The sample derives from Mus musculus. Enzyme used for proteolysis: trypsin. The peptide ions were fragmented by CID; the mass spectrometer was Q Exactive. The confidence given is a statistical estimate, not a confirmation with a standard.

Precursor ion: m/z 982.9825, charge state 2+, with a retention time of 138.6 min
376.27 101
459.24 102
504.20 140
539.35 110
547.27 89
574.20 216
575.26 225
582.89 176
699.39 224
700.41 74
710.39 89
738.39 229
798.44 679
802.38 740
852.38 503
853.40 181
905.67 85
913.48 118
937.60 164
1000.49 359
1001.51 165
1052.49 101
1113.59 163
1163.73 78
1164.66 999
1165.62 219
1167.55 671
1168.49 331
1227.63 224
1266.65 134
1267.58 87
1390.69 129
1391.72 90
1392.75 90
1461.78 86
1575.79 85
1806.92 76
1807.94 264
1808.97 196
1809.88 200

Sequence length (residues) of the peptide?
12 amino acid residues.

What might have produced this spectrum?
(+229.16)-C(+57.02)NAYNISDVC(+57.02)YK(+229.16)
Conf.: 99%
Not ruled out: n/a

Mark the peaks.
376.27 y(1)+
539.35 y(2)+
547.27 a(3)+
699.39 y(3)+
700.41 y(3)+ isotope
798.44 y(4)+
852.38 b(5)+
913.48 y(5)+
1000.49 y(6)+
1001.51 y(6)+ isotope
1052.49 b(7)+
1113.59 y(7)+
1167.55 b(8)+
1227.63 y(8)+
1390.69 y(9)+
1461.78 y(10)+
1575.79 y(11)+

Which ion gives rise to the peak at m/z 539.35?
m/z 539.35 represents y(2)+, namely the last 2 residues (YK), charge 1+.

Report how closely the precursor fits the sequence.
Calculated m/z 982.9842 implies an error of -1.7 ppm.

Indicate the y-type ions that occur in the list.
y1, y2, y3, y4, y5, y6, y7, y8, y9, y10 and y11.

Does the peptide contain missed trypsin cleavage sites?
No site was missed.